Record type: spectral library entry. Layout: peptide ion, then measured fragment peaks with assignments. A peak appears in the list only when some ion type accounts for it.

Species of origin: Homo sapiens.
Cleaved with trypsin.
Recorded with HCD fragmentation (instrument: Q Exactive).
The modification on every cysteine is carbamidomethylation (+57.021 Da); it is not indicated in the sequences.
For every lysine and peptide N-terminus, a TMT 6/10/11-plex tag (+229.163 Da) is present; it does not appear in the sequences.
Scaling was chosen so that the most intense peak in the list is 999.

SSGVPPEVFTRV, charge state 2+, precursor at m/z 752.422
[120.081,42][imm. F] [195.112,37][int(PP)] [230.170,390][tag ion] [257.160,85][y2-NH3] [274.187,22][y2]
[289.207,91][a1] [317.202,154][b1] [324.155,165][int(PPE)] [326.170,81][int(PEV)] [358.208,69][y3-NH3]
[375.236,21][y3] [376.238,30][a2] [404.234,136][b2] [423.223,163][int(VPPE)] [433.262,30][a3]
[461.255,524][b3] [505.275,23][y4-NH3] [522.304,141][y4] [532.328,547][a4] [560.323,999][b4]
[570.290,79][int(PPEVF)] [621.371,204][y5] [693.882,40][b11++] [743.412,80][parent-H2O++] [847.465,112][y7]
[855.475,26][a7] [883.474,281][b7] [927.487,182][y8-NH3] [944.519,604][y8] [982.539,101][b8]
[1100.608,86][y10] [1129.611,28][b9] [1187.641,149][y11]
Confidence: confident